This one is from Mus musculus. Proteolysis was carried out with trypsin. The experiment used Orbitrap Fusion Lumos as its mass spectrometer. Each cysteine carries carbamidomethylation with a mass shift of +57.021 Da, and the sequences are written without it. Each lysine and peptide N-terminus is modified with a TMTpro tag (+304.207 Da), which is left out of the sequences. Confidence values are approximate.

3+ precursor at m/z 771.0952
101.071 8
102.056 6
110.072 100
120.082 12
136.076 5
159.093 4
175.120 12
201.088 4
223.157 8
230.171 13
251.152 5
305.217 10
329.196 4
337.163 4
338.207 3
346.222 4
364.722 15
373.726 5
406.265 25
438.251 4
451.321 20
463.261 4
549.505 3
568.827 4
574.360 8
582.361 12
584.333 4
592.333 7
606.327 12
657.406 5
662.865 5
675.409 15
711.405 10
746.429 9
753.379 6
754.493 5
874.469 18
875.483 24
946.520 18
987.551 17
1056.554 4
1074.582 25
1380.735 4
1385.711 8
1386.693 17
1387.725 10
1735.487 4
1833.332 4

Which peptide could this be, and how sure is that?
TPATAEAQHIIYEMK - confident

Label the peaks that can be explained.
451.321 = y(1); 582.361 = y(2); 711.405 = y(3); 874.469 = y(4); 987.551 = y(5); 406.265 = b(1); 574.360 = b(3); 675.409 = b(4); 746.429 = b(5); 875.483 = b(6); 946.520 = b(7); 1074.582 = b(8); 606.327 = b(9)(2+); 662.865 = b(10)(2+); 1056.554 = b(8)-H2O; 201.088 = int(AE); 223.157 = int(HI-CO); 251.152 = int(HI); 337.163 = int(AQH); 101.071 = immonium Q; 102.056 = immonium E; 110.072 = immonium H; 136.076 = immonium Y; 305.217 = whole tag